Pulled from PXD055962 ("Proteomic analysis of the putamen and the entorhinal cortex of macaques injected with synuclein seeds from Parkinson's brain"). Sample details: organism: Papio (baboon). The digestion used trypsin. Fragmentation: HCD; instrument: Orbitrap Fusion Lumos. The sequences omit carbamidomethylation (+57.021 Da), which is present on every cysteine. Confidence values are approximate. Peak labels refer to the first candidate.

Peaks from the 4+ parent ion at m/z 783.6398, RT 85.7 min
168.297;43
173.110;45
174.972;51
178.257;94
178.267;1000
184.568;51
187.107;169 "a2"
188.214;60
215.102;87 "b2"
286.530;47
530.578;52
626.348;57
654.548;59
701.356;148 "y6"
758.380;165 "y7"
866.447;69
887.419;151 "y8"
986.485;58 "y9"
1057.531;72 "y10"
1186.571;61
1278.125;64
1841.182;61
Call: DVVFDYLHATAFQGTPLAQAVEGPSENVR [0.60]
Neutral mass: 3130.530 Da